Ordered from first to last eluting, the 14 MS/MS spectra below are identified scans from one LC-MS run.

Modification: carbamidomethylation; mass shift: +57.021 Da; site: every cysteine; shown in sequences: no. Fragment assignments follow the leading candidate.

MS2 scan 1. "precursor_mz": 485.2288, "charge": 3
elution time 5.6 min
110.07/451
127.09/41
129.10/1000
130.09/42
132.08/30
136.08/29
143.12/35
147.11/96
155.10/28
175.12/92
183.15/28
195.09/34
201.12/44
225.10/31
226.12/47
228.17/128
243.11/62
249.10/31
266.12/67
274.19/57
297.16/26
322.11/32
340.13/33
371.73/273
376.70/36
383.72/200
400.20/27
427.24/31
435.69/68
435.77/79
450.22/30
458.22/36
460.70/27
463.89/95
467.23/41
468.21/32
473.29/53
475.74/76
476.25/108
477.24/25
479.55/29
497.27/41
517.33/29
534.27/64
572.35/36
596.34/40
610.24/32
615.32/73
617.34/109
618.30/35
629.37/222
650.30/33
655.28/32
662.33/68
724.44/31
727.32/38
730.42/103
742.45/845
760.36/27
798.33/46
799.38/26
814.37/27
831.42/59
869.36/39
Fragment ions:
175.12 → y(1)
274.19 → y(2)
534.27 → y(4)
662.33 → y(5)
799.38 → y(6)
266.12 → b(2)
655.28 → b(5)
460.70 → b(7)^2+
650.30 → y(10)-NH3^2+
249.10 → b(2)-NH3
463.89 → p-CH4SO^3+
479.55 → p-NH3^3+
110.07 → imm H
What it could be:
  HQM(+15.99)LEHQMEVR (99%)
Formula: C59H96N20O19S2
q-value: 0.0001
Neutral mass: 1452.665 Da
Apparently also in the isolation window: DSHGVAQVR (2+, m/z 484.75): b(3) 340.13, y(4) 473.29, y(5) 572.35, y(6) 629.37

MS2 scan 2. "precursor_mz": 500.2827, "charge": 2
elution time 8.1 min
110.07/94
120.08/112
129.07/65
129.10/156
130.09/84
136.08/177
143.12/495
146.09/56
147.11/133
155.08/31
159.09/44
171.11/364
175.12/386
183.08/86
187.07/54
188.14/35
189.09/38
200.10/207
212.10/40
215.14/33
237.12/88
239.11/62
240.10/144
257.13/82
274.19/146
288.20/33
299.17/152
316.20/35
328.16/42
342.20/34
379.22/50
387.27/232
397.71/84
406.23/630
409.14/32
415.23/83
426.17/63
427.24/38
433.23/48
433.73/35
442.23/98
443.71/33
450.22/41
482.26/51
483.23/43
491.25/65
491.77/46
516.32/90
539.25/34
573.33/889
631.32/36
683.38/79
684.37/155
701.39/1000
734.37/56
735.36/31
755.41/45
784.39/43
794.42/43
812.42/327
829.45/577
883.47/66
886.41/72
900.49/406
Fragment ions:
175.12 → y(1)
274.19 → y(2)
387.27 → y(3)
516.32 → y(4)
573.33 → y(5)
701.39 → y(6)
829.45 → y(7)
415.23 → y(7)^2+
900.49 → y(8)
171.11 → b(2)
299.17 → b(3)
683.38 → y(6)-H2O
684.37 → y(6)-NH3
342.20 → y(6)-H2O^2+
812.42 → y(7)-NH3
406.23 → y(7)-H2O^2+
883.47 → y(8)-NH3
442.23 → y(8)-NH3^2+
143.12 → a(2)
491.77 → p-NH3^2+
187.07 → int GE
200.10 → int AQ
257.13 → int QQ
328.16 → int AQQ
What it could be:
  VAQQGELVR (99%)
Formula: C42H74N14O14
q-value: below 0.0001
Neutral mass: 998.551 Da

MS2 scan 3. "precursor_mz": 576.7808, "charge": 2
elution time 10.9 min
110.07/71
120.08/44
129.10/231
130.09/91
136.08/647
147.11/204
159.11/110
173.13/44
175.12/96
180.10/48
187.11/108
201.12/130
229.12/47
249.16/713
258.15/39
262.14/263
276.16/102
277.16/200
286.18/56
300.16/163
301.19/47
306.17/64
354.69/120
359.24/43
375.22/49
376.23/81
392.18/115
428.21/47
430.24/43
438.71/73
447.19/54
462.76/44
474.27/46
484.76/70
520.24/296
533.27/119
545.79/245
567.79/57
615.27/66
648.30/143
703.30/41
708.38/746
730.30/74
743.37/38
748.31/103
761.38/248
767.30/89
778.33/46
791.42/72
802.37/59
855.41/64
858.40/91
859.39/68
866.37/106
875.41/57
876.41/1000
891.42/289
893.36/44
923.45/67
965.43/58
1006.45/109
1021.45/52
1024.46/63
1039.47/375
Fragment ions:
147.11 → y(1)
262.14 → y(2)
533.27 → y(4)
648.30 → y(5)
761.38 → y(6)
876.41 → y(7)
438.71 → y(7)^2+
1039.47 → y(8)
520.24 → y(8)^2+
277.16 → b(2)
392.18 → b(3)
891.42 → b(7)
1006.45 → b(8)
129.10 → y(1)-H2O
130.09 → y(1)-NH3
743.37 → y(6)-H2O
858.40 → y(7)-H2O
859.39 → y(7)-NH3
1021.45 → y(8)-H2O
249.16 → a(2)
201.12 → int DL-CO
229.12 → int DL
136.08 → imm Y
What it could be:
  LYDLDRDDK (99%)
Formula: C49H77N13O19
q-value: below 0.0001
Neutral mass: 1151.547 Da

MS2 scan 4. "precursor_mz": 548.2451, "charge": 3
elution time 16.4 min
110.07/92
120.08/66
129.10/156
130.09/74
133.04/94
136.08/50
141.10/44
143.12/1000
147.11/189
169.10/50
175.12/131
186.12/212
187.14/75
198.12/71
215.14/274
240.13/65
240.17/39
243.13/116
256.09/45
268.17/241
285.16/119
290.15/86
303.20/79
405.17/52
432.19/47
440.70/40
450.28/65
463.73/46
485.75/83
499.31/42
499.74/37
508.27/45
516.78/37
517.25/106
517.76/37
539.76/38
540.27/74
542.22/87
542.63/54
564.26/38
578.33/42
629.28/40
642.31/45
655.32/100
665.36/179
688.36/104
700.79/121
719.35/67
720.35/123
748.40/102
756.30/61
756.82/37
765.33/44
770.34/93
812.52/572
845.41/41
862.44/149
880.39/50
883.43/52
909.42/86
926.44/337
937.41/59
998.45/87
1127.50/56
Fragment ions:
175.12 → y(1)
290.15 → y(2)
405.17 → y(3)
655.32 → y(5)
770.34 → y(6)
883.43 → y(7)
998.45 → y(8)
499.74 → y(8)^2+
1127.50 → y(9)
564.26 → y(9)^2+
700.79 → y(12)^2+
243.13 → b(2)
215.14 → a(2)
110.07 → imm H
What it could be:
  LEGSEEDLDLHDDR (99%)
Formula: C66H103N19O30
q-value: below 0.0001
Neutral mass: 1641.713 Da

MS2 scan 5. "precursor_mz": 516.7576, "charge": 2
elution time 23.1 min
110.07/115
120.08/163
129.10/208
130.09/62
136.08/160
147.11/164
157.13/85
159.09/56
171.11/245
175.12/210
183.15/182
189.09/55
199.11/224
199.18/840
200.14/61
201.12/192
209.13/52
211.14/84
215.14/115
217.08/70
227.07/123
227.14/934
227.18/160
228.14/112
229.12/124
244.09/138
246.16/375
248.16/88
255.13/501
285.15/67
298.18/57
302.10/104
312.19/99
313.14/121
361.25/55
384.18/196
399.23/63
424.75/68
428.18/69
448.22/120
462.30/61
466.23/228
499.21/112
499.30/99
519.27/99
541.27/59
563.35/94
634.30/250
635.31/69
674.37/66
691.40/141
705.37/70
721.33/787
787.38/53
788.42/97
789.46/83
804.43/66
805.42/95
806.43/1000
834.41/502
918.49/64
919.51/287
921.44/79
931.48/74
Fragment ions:
175.12 → y(1)
246.16 → y(2)
448.22 → y(4)
634.30 → y(5)
721.33 → y(6)
834.41 → y(7)
466.23 → y(8)^2+
199.11 → b(2)
312.19 → b(3)
399.23 → b(4)
171.11 → a(2)
298.18 → int PLS
159.09 → imm W
What it could be:
  TPLSWSDAR (99%)
Formula: C45H69N13O15
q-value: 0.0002
Neutral mass: 1031.501 Da
Apparently also in the isolation window: LLDQTTLTK (2+, m/z 516.80): y(1) 147.11, b(2) 227.18, y(2) 248.16, y(4) 462.30, y(5) 563.35, y(6) 691.40, y(7) 806.43, y(8) 919.51

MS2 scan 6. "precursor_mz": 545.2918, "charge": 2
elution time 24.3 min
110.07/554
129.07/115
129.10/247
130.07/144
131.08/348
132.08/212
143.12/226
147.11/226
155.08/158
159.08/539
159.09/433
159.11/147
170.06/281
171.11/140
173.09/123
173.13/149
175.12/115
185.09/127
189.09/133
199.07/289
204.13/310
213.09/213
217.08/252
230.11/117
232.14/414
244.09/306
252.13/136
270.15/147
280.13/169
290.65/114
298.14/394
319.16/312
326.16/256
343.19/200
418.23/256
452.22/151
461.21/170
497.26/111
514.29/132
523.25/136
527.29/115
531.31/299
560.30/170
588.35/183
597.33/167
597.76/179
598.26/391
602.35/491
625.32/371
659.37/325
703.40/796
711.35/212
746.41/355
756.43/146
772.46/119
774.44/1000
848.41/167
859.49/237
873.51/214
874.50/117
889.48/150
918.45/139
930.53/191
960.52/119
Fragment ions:
147.11 → y(1)
204.13 → y(2)
319.16 → y(3)
418.23 → y(4)
531.31 → y(5)
602.35 → y(6)
703.40 → y(7)
774.44 → y(8)
873.51 → y(9)
217.08 → b(2)
129.10 → y(1)-H2O
514.29 → y(5)-NH3
756.43 → y(8)-H2O
199.07 → b(2)-H2O
298.14 → b(3)-H2O
189.09 → a(2)
What it could be:
  ESVATALVDGK (99%)
Formula: C46H80N12O18
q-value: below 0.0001
Neutral mass: 1088.569 Da

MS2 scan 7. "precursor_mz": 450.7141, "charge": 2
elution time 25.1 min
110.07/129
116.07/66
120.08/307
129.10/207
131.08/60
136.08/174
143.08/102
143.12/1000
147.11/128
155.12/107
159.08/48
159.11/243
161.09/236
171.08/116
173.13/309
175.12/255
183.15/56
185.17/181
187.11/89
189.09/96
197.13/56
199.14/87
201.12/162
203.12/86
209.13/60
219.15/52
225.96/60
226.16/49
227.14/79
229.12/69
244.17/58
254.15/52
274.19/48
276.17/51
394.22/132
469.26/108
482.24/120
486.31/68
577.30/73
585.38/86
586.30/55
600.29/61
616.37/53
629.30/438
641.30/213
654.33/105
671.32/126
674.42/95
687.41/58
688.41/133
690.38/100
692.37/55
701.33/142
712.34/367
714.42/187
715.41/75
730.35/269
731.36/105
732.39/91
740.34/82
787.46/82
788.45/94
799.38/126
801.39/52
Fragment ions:
175.12 → y(1)
469.26 → y(3)
641.30 → y(5)
712.34 → y(6)
799.38 → y(7)
189.09 → b(2)
171.08 → b(2)-H2O
161.09 → a(2)
120.08 → imm F
What it could be:
  TSAGDFFR (98%)
Formula: C40H57N11O13
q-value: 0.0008
Neutral mass: 899.414 Da

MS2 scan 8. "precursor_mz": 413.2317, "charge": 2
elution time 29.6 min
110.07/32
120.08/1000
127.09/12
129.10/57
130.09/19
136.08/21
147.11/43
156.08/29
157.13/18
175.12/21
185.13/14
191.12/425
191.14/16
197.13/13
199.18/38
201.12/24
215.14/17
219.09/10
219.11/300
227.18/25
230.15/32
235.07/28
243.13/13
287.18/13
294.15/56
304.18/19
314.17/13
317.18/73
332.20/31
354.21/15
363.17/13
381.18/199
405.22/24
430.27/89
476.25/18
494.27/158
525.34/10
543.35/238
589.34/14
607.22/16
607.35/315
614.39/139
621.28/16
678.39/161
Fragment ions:
147.11 → y(1)
294.15 → y(2)
381.18 → y(3)
494.27 → y(4)
607.35 → y(5)
304.18 → y(5)^2+
678.39 → y(6)
219.11 → b(2)
332.20 → b(3)
129.10 → y(1)-H2O
130.09 → y(1)-NH3
230.15 → y(2)-CH4SO
317.18 → y(3)-CH4SO
363.17 → y(3)-H2O
430.27 → y(4)-CH4SO
476.25 → y(4)-H2O
543.35 → y(5)-CH4SO
589.34 → y(5)-H2O
614.39 → y(6)-CH4SO
191.12 → a(2)
157.13 → int AL-CO
185.13 → int AL
199.18 → int LL-CO
201.12 → int LS
227.18 → int LL
235.07 → int SM(+15.99)
120.08 → imm F
What it could be:
  FALLSM(+15.99)K (99%)
Formula: C38H64N8O10S
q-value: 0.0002
Neutral mass: 824.449 Da

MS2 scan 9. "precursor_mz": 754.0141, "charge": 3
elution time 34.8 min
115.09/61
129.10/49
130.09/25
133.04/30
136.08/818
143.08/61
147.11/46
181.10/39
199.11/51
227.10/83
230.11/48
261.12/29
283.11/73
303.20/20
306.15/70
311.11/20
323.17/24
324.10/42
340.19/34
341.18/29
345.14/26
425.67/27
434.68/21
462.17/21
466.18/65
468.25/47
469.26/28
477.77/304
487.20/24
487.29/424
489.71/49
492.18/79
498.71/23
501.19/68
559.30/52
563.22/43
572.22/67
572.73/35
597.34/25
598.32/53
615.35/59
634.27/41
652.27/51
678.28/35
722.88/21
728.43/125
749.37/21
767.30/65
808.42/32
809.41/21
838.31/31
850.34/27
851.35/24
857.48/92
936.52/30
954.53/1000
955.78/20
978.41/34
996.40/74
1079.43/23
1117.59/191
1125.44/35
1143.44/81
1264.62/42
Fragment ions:
147.11 → y(1)
303.20 → y(3)
487.29 → y(5)
615.35 → y(6)
728.43 → y(7)
857.48 → y(8)
954.53 → y(9)
477.77 → y(9)^2+
1117.59 → y(10)
559.30 → y(10)^2+
1264.62 → y(11)
143.08 → b(2)
306.15 → b(3)
466.18 → b(4)
652.27 → b(6)
767.30 → b(7)
996.40 → b(9)
1143.44 → b(10)
129.10 → y(1)-H2O
130.09 → y(1)-NH3
597.34 → y(6)-H2O
598.32 → y(6)-NH3
936.52 → y(9)-H2O
469.26 → y(9)-NH3^2+
634.27 → b(6)-H2O
850.34 → b(8)-H2O
978.41 → b(9)-H2O
1125.44 → b(10)-H2O
115.09 → a(2)
199.11 → int PE-CO
227.10 → int PE
230.11 → int TQ
261.12 → int YP
283.11 → int M(+15.99)Y-CO
311.11 → int M(+15.99)Y
324.10 → int YC
340.19 → int PEL
341.18 → int PSGV
345.14 → int DTQ
462.17 → int CSVD
468.25 → int PELQ
492.18 → int DTQM(+15.99)
133.04 → imm C(cam)
136.08 → imm Y
What it could be:
  AAYCSVDTQM(+15.99)YPELQPSGVK (99%)
Formula: C97H150N24O34S2
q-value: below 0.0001
Neutral mass: 2259.020 Da

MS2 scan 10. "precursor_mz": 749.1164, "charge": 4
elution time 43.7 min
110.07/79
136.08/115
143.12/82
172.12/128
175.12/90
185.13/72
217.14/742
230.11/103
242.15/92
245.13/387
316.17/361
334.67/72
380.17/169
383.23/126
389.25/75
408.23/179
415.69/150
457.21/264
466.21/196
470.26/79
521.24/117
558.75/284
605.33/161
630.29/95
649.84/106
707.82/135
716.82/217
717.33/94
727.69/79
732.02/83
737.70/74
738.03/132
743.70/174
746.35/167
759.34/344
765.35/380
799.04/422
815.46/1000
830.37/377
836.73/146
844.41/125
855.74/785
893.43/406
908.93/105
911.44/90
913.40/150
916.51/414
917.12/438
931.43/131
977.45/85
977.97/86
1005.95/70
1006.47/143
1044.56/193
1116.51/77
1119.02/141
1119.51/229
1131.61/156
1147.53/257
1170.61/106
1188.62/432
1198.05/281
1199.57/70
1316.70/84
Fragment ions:
175.12 → y(1)
844.41 → y(14)^2+
908.93 → y(15)^2+
977.45 → y(16)^2+
1119.02 → y(19)^2+
746.35 → y(19)^3+
1147.53 → y(20)^2+
765.35 → y(20)^3+
1198.05 → y(21)^2+
799.04 → y(21)^3+
836.73 → y(22)^3+
855.74 → y(23)^3+
893.43 → y(24)^3+
917.12 → y(25)^3+
245.13 → b(2)
316.17 → b(3)
217.14 → a(2)
185.13 → int LA
230.11 → int TQ
242.15 → int ALG
110.07 → imm H
1119.51 → y(19)^2+ isotope
What it could be:
  MLALGITGPEGHELCRPEEVEAEATQR (90%)
Formula: C125H205N37O44S2
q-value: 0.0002
Neutral mass: 2992.436 Da

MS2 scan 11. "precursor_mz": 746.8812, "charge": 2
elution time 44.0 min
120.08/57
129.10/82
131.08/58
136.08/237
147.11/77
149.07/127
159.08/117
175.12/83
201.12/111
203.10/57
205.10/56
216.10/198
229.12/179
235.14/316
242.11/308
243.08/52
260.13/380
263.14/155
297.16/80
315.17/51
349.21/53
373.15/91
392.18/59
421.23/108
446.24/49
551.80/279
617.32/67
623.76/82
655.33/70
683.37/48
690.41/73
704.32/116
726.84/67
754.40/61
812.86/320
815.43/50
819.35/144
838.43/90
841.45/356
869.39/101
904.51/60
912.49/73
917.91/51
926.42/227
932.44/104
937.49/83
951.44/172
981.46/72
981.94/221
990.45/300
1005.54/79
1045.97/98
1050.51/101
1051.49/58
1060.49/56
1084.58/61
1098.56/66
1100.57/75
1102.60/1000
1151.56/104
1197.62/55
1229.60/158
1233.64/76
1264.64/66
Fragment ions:
147.11 → y(1)
951.44 → y(8)
1050.51 → y(9)
1151.56 → y(10)
1264.64 → y(11)
229.12 → b(2)
129.10 → y(1)-H2O
201.12 → a(2)
What it could be:
  VELTVSCESLLDK (90%)
Formula: C63H109N15O24S
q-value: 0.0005
Neutral mass: 1491.748 Da
Apparently also in the isolation window: YVEYVDNTFLTK (2+, m/z 746.37): b(2) 263.14, b(3) 392.18, y(7) 838.43, y(8) 937.49, y(9) 1100.57, y(10) 1229.60

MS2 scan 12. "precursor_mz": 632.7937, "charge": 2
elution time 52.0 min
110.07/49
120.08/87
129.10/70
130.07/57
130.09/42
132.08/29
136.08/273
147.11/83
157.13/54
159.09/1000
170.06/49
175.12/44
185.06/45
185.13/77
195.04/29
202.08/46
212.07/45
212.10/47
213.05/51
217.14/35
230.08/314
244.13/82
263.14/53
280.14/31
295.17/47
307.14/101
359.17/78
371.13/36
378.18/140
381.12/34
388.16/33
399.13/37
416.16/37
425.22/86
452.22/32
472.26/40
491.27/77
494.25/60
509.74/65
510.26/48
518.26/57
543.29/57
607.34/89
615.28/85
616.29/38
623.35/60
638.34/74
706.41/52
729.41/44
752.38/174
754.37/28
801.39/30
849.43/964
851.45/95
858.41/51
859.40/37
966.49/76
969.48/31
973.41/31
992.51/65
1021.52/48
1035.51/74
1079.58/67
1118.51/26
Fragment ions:
147.11 → y(1)
307.14 → y(2)
378.18 → y(3)
491.27 → y(4)
638.34 → y(5)
752.38 → y(6)
849.43 → y(7)
425.22 → y(7)^2+
1035.51 → y(8)
518.26 → y(8)^2+
230.08 → b(2)
416.16 → b(3)
129.10 → y(1)-H2O
130.09 → y(1)-NH3
509.74 → y(8)-NH3^2+
212.07 → b(2)-H2O
213.05 → b(2)-NH3
399.13 → b(3)-NH3
202.08 → a(2)
388.16 → a(3)
157.13 → int LA-CO
185.13 → int LA
212.10 → int PN
359.17 → int PNF
472.26 → int PNFL
543.29 → int PNFLA
120.08 → imm F
159.09 → imm W
What it could be:
  DNWPNFLACK (99%)
Formula: C57H81N15O16S
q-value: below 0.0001
Neutral mass: 1263.573 Da

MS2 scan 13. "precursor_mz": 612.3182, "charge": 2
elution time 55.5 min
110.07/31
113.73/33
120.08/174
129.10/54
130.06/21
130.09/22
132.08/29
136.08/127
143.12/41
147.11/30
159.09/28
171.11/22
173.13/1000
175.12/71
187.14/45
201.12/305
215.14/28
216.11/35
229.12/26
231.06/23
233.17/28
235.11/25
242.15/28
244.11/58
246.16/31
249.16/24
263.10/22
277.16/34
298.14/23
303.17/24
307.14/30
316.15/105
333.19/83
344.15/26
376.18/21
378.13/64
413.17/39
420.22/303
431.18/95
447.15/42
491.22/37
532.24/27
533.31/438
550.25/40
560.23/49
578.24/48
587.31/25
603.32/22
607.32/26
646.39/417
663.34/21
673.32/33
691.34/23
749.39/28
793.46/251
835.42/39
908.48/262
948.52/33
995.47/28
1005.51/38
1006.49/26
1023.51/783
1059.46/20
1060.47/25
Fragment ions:
175.12 → y(1)
246.16 → y(2)
333.19 → y(3)
420.22 → y(4)
533.31 → y(5)
646.39 → y(6)
793.46 → y(7)
908.48 → y(8)
1023.51 → y(9)
201.12 → b(2)
316.15 → b(3)
431.18 → b(4)
578.24 → b(5)
1005.51 → y(9)-H2O
1006.49 → y(9)-NH3
298.14 → b(3)-H2O
413.17 → b(4)-H2O
673.32 → b(6)-H2O
173.13 → a(2)
550.25 → a(5)
229.12 → int LD
231.06 → int DD
235.11 → int DF-CO
263.10 → int DF
344.15 → int LDD
376.18 → int DFL
378.13 → int DDF
491.22 → int LDDF
120.08 → imm F
What it could be:
  SLDDFLLSSAR (99%)
Formula: C53H86N14O19
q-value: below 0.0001
Neutral mass: 1222.622 Da

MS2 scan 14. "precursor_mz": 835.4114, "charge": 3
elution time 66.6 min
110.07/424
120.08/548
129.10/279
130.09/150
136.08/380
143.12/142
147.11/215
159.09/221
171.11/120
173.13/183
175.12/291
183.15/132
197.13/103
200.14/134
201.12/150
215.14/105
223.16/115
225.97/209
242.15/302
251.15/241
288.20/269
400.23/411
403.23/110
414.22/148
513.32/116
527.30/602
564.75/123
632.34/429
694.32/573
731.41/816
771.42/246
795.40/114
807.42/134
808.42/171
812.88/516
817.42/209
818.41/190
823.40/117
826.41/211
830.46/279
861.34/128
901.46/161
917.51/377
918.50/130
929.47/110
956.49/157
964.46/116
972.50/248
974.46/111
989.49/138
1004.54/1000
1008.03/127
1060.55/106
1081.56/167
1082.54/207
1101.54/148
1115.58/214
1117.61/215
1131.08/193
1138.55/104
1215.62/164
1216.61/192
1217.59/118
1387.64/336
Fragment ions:
175.12 → y(1)
288.20 → y(2)
403.23 → y(3)
632.34 → y(5)
731.41 → y(6)
830.46 → y(7)
917.51 → y(8)
1004.54 → y(9)
1117.61 → y(10)
989.49 → y(18)^2+
251.15 → b(2)
414.22 → b(3)
527.30 → b(4)
771.42 → b(6)
972.50 → b(8)
1101.54 → b(9)
1387.64 → b(12)
694.32 → b(12)^2+
223.16 → a(2)
143.12 → int GL-CO
171.11 → int GL
173.13 → int LS-CO
201.12 → int LS
110.07 → imm H
120.08 → imm F
136.08 → imm Y
What it could be:
  HIYLPFSNEDNGLSSVVTQDLR (90%)
Formula: C110H170N30O37
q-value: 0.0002
Neutral mass: 2503.212 Da

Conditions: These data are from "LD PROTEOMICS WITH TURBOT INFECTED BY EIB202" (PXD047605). The sample derives from Scophthalmus maximus. Sample conditions: material: liver lipid droplets; time: 48 hours post-injection; treatment: PBS injection (control). The proteins were cleaved with trypsin. Mass spectrometer: Q Exactive HF. Fragmentation method: HCD.